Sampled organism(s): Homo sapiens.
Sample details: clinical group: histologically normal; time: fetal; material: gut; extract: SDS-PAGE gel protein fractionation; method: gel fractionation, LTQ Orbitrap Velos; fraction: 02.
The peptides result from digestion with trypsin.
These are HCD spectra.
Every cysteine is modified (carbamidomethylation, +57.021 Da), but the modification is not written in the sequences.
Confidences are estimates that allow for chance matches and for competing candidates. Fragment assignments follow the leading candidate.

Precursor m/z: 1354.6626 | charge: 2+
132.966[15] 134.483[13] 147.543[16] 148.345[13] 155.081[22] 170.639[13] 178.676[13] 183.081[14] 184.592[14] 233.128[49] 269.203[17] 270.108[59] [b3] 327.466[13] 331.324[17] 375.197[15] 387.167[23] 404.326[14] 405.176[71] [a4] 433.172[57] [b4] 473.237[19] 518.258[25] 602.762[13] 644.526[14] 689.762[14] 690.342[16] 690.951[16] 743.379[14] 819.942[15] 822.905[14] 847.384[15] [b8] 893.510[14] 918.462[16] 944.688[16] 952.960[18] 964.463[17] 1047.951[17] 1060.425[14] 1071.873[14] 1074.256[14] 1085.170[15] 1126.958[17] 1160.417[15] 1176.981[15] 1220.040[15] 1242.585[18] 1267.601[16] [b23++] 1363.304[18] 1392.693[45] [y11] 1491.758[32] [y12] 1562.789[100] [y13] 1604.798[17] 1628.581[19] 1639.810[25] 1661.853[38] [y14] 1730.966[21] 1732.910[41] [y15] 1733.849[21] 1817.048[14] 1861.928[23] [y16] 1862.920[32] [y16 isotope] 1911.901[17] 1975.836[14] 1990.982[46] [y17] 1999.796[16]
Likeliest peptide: DGPYITAEEAVAVYTTTVHWLESR [strong, 90%]
Modifications: none | Chemical formula: C122H182N30O40 | Monoisotopic mass: 2707.3130 Da | Error: -0.9 ppm | Intensity explained: 40% | Bond coverage: 10 of 23 | Species: Homo sapiens | Measured neutral mass: 2707.311 Da | Residues the ladder does not order: D1-P3, I5-A7, Y14-S23